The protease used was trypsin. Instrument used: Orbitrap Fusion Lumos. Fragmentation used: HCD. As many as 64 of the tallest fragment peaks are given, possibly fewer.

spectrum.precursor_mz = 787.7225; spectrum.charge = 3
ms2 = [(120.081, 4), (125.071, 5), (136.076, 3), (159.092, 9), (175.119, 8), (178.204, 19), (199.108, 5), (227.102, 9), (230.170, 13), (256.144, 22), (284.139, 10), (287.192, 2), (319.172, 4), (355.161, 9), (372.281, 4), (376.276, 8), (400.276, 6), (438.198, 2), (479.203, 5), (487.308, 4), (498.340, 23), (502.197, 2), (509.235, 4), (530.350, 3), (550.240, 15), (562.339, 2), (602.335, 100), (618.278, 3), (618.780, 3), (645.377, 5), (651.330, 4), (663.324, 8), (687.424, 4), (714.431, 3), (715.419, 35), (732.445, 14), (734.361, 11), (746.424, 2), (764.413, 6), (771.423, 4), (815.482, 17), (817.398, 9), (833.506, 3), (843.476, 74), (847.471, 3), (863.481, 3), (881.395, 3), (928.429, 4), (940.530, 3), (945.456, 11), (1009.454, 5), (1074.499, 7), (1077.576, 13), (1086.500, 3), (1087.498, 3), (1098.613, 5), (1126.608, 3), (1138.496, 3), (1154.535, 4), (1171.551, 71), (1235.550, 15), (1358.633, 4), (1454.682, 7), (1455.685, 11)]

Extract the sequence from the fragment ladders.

With a charge of 3+, the precursor at m/z 787.7225 amounts to 2360.146 Da as a neutral molecule.

Here is the y series, read from the C-terminus and starting from water plus a proton (19.018):
y1 175.119: +156.101 = R
y3 319.172: +144.053 = maybe G + S; order not shown
y4 479.203: +160.031 = C(+57.02)
y5 550.240: +71.037 = A
y6 663.324: +113.084 = L/I
y7 734.361: +71.037 = A
y8 881.395: +147.034 = M(+15.99)
y9 1009.454: +128.059 = Q
y10 1138.496: +129.042 = E
y11 1235.550: +97.054 = P
Delta (MH+ - last y): 1125.60 = a gap, left open

We read the b series from the N-terminus, starting from a proton (1.007):
b1 287.192: +286.185 = G with the terminal +229.16
b2 400.276: +113.084 = L/I
b3 487.308: +87.032 = S
b4 602.335: +115.027 = D
b5 715.419: +113.084 = L/I
b6 843.476: +128.057 = Q
b7 940.530: +97.054 = P
b8 1126.608: +186.078 = W

Putting the steps together: [TMT6plex]-GLSDLQPWPEQM[Oxidation]ALAC[Carbamidomethyl]{144.053}R. This is not a full sequence. Leu and Ile weigh the same, so both are written L.

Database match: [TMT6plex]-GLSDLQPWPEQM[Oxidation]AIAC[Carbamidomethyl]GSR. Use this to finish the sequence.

The gap of 144.053 is GS, calculated 144.053.
The peptide's calculated mass is 2360.146 Da.

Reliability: 0.99
What each peak is: 602.335 is b4 | 843.476 is b6 | 1171.551 is y11-CH4SO | 715.419 is b5 | 256.144 is internal-PW-CO | 815.482 is a6 | 1235.550 is y11 | 550.240 is y5 | 230.170 is intact tag | 1455.685 is y13-CH4SO isotope | 945.456 is y9-CH4SO | 734.361 is y7 | 284.139 is internal-PW | 817.398 is y8-CH4SO | 227.102 is internal-PE | 159.092 is immonium W | 355.161 is internal-PEQ | 175.119 is y1 | 663.324 is y6 | 1454.682 is y13-CH4SO | 1074.499 is y10-CH4SO | 400.276 is b2 | 199.108 is internal-PE-CO | 1009.454 is y9 | 1098.613 is a8 | 479.203 is y4 | 487.308 is b3 | 687.424 is a5 | 319.172 is y3 | 372.281 is a2 | 1126.608 is b8 | 618.780 is y11++ isotope | 940.530 is b7 | 618.278 is y11++ | 1138.496 is y10 | 881.395 is y8 | 287.192 is b1 | 502.197 is internal-PEQM[Oxidation]
Further peaks fit a co-eluting peptide: [TMT6plex]-SGGGYIVVDPILR, 2+, precursor 787.96. Ions: 498.340 is y4 | 651.330 is b5 | 764.413 is b6 | 863.481 is b7 | 1077.576 is b9